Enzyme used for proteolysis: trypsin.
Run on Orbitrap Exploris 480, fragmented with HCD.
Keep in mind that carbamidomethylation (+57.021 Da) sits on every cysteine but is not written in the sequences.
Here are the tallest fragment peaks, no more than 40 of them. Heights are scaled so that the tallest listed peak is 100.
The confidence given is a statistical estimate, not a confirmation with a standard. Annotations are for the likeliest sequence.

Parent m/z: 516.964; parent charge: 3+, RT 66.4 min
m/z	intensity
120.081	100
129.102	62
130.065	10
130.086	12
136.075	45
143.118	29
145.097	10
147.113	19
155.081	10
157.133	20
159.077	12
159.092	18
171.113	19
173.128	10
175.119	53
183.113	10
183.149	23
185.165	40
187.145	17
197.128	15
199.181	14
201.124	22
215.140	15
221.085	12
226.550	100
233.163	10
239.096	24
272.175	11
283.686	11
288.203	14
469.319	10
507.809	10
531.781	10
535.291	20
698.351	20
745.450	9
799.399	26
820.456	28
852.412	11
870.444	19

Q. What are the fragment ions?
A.
ion	m/z
y1 +K	147.11
y5	535.29
y6 +Y	698.35
y7 +T	799.40
y8 +A	870.44
b5	469.32
b6 2+ +P	283.69
b10 2+	507.81
y1-H2O	129.10
y1-NH3	130.09
y8-H2O	852.41
y10-H2O 2+	531.78
b2-NH3	183.11
immonium F	120.08
immonium Y	136.08

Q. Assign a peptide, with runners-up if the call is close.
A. AKVGLPLATYFSGPK, probability 0.99